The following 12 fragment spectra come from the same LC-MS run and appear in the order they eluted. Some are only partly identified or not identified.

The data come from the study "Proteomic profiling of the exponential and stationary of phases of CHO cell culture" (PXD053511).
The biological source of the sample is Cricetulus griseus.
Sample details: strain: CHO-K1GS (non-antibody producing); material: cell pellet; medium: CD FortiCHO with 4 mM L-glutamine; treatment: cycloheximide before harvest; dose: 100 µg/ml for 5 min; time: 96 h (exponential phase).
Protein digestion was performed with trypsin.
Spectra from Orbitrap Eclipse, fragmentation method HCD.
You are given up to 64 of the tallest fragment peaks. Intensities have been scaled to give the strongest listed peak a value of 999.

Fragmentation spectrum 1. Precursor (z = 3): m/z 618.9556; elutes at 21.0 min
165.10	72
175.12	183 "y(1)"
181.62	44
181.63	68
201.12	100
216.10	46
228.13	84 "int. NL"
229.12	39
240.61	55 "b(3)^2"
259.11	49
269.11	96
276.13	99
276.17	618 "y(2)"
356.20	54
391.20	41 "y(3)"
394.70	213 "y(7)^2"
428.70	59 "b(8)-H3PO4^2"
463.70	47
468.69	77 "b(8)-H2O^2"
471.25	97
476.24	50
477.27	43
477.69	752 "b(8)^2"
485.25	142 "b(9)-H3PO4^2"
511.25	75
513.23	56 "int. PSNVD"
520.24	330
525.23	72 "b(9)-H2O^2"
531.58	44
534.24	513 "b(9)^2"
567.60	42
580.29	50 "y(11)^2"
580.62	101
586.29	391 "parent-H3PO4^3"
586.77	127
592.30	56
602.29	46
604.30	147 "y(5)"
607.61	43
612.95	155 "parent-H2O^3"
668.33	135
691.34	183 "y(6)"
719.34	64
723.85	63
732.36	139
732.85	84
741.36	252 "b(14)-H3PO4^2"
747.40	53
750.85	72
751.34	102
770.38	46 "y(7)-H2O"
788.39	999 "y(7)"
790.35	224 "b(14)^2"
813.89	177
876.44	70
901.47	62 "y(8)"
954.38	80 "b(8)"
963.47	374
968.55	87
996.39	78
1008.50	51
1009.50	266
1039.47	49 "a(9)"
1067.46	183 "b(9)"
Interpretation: RRS[+79.9663]ESSGNLPSNVDTR (0.50); or RRSES[+79.9663]SGNLPSNVDTR (0.25); or RRSESS[+79.9663]GNLPSNVDTR (0.20)
The fragments leave the site open.
Precursor neutral mass: 1853.845 Da

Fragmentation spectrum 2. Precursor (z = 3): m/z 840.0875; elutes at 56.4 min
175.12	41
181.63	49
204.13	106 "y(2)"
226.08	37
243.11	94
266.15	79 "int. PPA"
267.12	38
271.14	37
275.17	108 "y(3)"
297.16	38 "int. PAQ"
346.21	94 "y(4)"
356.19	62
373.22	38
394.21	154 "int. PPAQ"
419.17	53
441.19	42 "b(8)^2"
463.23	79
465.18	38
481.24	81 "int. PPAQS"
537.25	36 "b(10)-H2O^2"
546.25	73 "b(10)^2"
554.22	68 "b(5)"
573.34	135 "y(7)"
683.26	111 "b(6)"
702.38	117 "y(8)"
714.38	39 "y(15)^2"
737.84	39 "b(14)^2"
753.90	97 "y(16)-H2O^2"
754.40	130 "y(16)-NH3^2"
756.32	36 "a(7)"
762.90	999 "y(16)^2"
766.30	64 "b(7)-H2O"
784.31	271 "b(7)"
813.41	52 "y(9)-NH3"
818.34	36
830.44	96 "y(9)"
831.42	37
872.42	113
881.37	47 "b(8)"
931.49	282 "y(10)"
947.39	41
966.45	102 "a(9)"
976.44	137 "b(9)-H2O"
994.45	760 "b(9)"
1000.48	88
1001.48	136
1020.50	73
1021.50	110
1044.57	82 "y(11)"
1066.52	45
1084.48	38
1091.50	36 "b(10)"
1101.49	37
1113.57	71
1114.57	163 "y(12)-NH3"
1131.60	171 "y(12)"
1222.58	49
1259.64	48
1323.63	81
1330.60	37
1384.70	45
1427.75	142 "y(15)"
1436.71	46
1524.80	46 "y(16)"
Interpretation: TEGHEETPLPPAQSLTQEGGLAAGK (0.75); or something else (0.25)
Precursor neutral mass: 2517.241 Da

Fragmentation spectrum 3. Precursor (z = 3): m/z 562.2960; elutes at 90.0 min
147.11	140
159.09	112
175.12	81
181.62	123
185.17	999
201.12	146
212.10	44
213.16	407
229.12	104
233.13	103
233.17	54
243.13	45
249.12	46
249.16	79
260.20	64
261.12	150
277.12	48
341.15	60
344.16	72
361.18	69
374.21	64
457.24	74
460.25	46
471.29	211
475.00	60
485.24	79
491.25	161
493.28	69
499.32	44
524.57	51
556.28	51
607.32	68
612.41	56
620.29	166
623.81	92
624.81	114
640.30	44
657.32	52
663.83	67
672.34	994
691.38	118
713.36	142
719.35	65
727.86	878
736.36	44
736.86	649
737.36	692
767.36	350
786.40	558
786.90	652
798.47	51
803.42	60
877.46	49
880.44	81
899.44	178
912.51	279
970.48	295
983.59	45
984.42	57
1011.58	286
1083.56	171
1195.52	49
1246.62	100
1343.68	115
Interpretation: unidentified
Precursor neutral mass: 1683.866 Da

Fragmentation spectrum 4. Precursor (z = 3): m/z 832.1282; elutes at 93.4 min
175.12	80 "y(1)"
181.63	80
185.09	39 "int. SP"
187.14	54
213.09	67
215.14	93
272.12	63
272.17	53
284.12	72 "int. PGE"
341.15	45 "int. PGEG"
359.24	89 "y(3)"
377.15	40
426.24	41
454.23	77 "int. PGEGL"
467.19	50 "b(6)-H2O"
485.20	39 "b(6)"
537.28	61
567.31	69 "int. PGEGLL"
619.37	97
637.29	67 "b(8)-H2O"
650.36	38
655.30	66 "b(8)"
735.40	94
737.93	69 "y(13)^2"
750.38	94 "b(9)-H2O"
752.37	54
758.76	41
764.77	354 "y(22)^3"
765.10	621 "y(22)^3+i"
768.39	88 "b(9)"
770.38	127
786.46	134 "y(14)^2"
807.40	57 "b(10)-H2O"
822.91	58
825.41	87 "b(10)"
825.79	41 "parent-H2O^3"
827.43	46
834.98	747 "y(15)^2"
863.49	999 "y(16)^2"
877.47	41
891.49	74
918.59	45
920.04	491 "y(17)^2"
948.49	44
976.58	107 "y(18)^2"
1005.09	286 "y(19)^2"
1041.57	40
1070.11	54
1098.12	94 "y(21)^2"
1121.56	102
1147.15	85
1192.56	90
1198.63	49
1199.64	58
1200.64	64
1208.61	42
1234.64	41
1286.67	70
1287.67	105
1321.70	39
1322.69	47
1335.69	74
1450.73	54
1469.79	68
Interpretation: GGSPGEGLLGPPPPPRPVPFLDALR with an M+1 precursor (0.90)
Mods: none; Chemical formula: C115H181N31O31; Calculated monoisotopic mass: 2492.3540 Da; Precursor neutral mass: 2493.363 Da (M+1 peak)

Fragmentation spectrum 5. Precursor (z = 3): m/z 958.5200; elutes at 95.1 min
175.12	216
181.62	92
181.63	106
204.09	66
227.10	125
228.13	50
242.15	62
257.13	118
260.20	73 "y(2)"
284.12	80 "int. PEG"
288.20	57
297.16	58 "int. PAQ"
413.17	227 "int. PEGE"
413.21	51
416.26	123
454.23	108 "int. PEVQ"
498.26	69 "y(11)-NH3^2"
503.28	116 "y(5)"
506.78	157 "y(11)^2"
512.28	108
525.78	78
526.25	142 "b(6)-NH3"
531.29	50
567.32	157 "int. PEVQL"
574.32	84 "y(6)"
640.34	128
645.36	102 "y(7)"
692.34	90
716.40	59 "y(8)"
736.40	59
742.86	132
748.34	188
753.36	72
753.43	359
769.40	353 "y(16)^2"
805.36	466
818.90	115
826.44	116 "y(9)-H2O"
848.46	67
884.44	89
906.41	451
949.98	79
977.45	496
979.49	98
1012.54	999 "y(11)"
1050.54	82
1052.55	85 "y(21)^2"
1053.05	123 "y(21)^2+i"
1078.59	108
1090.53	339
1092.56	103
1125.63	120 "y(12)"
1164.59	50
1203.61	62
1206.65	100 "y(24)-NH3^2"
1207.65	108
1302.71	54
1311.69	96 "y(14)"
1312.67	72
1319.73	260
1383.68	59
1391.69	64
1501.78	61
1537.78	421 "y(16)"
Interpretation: TGQ[+0.9840]VGVILPEVQLPEGELPAQAAAGADLK with an M+1 precursor (0.75); or TGQVGVILPEVQ[+0.9840]LPEGELPAQAAAGADLK with an M+1 precursor (0.10); or something else (0.15)
Precursor neutral mass: 2872.538 Da (M+1 peak)

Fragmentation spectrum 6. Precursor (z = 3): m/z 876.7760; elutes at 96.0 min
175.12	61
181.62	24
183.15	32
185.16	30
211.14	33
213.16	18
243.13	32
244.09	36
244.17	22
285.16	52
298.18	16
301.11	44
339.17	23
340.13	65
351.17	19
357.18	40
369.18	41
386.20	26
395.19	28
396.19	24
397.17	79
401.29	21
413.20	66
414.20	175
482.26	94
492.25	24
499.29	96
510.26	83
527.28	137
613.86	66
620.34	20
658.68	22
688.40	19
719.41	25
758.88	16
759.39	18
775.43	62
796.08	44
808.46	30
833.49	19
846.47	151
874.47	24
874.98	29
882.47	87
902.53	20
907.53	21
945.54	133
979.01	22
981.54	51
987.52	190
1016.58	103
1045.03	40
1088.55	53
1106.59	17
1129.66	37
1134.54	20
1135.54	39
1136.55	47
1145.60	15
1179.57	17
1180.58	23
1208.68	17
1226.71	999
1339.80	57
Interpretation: no confident match
Precursor neutral mass: 2627.306 Da

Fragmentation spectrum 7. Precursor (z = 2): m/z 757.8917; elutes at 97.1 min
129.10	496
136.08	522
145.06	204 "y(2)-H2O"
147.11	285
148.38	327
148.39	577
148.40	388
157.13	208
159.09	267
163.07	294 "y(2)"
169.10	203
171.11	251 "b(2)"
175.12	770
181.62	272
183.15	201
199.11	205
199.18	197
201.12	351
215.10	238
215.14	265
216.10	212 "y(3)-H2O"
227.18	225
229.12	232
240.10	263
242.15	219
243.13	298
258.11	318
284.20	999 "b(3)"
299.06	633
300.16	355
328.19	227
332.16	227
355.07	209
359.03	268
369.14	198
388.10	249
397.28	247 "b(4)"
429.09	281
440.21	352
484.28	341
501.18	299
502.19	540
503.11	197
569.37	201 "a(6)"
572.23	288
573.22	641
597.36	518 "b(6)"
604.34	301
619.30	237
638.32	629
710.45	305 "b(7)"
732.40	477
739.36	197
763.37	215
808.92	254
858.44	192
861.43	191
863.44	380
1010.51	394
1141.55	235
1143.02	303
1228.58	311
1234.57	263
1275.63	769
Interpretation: GLLLEALGQEQEAGS (0.80); or something else (0.20)
Precursor neutral mass: 1513.769 Da

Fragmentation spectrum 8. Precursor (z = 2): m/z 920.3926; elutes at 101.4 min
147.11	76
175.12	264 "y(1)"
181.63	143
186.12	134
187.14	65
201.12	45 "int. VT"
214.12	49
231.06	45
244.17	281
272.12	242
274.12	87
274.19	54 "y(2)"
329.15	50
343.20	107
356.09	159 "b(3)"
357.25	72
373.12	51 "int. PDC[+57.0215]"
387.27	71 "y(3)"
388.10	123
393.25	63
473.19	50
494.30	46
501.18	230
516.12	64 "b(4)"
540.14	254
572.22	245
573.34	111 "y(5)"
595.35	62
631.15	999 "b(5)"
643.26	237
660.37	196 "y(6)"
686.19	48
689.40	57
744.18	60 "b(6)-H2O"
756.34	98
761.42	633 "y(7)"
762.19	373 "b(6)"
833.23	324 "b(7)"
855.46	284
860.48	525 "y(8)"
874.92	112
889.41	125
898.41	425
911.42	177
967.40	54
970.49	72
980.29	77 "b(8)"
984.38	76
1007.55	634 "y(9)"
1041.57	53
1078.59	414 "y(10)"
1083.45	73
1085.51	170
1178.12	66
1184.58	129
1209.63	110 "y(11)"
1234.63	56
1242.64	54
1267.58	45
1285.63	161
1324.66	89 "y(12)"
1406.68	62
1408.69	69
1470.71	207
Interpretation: C[+39.9949]PDC[+57.0215]DMAFVTSGELVR (0.70); or something else (0.30)
Precursor neutral mass: 1838.771 Da

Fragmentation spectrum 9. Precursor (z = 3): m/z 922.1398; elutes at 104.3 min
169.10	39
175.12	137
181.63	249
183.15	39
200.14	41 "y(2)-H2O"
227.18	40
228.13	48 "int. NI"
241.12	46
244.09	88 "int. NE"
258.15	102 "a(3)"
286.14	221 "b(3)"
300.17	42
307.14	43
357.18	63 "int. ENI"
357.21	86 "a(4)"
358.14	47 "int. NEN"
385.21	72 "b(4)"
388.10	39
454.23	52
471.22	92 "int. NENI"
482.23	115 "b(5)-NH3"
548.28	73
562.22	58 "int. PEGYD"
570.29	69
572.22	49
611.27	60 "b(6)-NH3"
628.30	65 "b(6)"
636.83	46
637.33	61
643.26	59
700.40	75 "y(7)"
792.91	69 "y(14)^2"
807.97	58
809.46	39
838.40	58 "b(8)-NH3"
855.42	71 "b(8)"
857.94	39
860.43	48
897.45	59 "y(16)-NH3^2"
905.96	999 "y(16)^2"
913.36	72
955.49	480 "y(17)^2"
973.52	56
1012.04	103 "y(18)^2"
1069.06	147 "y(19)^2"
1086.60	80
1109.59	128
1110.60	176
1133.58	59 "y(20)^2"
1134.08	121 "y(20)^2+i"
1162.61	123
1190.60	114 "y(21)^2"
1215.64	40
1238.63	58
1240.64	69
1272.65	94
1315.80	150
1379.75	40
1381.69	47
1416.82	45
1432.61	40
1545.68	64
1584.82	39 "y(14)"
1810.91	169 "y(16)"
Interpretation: N[+0.9840]GIVNENIVPEGYDFVFRPISANAK (0.85); or something else (0.15)
Mods: deamidation on N1; Chemical formula: C125H190N32O39; Calculated monoisotopic mass: 2763.3868 Da; Precursor neutral mass: 2763.398 Da

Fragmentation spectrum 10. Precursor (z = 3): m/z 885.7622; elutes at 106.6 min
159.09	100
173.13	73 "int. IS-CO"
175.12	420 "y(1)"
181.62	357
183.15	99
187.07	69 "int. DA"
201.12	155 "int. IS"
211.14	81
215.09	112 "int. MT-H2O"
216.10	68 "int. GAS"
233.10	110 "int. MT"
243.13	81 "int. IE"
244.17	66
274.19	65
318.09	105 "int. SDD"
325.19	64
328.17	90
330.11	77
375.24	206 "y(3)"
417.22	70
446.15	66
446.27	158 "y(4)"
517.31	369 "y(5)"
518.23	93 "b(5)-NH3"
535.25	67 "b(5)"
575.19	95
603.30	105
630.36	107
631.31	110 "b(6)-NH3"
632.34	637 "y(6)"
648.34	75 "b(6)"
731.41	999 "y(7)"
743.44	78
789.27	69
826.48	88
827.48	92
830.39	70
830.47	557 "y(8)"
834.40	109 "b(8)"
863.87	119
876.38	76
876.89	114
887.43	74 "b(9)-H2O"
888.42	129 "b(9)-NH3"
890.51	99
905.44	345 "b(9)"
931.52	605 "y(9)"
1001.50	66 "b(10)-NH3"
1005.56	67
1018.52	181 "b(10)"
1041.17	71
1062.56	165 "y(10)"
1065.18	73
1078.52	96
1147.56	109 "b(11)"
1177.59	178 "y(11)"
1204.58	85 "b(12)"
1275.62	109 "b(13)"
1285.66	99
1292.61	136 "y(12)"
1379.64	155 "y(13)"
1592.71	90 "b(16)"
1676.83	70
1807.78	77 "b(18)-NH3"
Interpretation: YGISNIDAAIEGASDDMTVVDAASLR with an M+1 precursor (0.99)
Mods: none; Chemical formula: C111H180N30O43S; Calculated monoisotopic mass: 2653.2541 Da; Precursor neutral mass: 2654.265 Da (M+1 peak)

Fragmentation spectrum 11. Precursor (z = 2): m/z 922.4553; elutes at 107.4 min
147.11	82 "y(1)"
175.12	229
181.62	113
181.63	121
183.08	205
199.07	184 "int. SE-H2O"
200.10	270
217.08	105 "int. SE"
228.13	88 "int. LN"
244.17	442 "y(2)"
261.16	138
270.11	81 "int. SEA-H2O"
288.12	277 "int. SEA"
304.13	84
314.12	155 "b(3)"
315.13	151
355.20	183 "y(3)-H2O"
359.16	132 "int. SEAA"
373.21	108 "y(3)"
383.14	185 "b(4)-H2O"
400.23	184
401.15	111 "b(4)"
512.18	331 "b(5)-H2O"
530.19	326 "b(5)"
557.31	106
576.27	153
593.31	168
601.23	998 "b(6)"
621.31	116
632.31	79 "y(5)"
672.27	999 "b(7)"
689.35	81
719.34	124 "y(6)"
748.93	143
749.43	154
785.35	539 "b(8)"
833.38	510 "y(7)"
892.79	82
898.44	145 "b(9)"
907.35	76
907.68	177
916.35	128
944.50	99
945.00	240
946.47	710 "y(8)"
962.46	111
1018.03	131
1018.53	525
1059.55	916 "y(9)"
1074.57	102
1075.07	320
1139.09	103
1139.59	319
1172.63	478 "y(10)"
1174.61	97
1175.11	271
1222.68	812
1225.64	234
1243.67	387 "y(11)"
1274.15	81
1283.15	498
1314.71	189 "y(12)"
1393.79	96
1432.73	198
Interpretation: C[+39.9949]AVSEAAIILNSC[+57.0215]VEPK (0.70); or something else (0.30)
Precursor neutral mass: 1842.896 Da

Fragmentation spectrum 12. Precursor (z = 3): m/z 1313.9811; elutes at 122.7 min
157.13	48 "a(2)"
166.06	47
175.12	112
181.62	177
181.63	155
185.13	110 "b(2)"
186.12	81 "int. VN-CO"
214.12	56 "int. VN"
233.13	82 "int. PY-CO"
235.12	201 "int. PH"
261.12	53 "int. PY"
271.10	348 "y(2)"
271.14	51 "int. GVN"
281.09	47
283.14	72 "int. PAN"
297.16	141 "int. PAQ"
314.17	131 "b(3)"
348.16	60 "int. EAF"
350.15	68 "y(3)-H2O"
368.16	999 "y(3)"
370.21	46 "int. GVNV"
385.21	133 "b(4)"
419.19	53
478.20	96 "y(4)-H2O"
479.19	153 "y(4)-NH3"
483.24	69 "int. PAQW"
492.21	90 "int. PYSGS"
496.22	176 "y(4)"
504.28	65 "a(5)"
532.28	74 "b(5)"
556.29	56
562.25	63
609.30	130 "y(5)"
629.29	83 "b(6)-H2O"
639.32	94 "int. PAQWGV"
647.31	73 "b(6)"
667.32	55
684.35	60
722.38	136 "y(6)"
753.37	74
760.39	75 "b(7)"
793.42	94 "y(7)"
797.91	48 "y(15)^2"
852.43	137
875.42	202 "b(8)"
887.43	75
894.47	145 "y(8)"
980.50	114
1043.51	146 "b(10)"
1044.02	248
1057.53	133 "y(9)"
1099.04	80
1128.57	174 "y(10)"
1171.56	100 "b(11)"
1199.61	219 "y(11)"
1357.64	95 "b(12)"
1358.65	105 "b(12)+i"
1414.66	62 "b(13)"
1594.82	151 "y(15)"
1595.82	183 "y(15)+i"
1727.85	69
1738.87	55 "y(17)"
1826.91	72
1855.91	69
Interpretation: ALEAFDLDPAQWGVNVQPYSGSPANLAAYTALLQPHD (0.99)
Mods: none; Chemical formula: C179H263N45O56; Calculated monoisotopic mass: 3938.9115 Da; Precursor neutral mass: 3938.921 Da; Peptide ends: one end was not made by the enzyme